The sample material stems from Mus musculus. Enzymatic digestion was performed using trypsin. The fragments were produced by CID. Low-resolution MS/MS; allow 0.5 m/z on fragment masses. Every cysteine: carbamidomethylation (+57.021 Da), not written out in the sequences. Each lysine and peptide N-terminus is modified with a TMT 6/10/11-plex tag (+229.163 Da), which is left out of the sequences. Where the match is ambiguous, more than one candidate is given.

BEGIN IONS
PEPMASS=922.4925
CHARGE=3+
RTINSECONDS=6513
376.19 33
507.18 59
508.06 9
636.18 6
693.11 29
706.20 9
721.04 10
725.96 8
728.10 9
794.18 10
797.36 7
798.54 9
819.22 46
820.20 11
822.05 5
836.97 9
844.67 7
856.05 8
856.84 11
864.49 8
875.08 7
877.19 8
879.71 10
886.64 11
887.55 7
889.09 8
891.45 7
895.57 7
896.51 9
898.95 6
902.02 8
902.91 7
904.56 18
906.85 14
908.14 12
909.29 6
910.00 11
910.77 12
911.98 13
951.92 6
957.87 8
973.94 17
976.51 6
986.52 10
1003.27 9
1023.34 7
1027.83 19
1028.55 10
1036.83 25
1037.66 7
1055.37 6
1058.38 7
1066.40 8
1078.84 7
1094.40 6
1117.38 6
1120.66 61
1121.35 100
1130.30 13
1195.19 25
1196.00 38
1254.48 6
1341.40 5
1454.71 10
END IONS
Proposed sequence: FLSEIPSPQLLQEEMTWMK
How sure: almost certain, 99%
Close rivals: none
PTMs: only the fixed ones
Calculated mass: 2764.4585 Da
Error: -1.0 ppm
Matched intensity: 50%
Cleavages seen: 9 of 18
Organism: Mus musculus
Order not fixed by the main ion series: L2-E4, P6-L11, Q12-E13, E14-M15
Interpreted peaks: 376.19 y1, 507.18 y2, 794.18 y4, 973.94 y14(2+), 1195.19 y18(2+), 706.20 b4, 819.22 b5, 1454.71 b11, 728.10 b11(2+), 856.84 b13(2+), 986.52 b15(2+), 1036.83 b16(2+), 1196.00 b18(2+), 911.98 b14-H2O(2+), 1027.83 b16-H2O(2+), 1121.35 b17-H2O(2+), 508.06 y2 13C, 820.20 b5 13C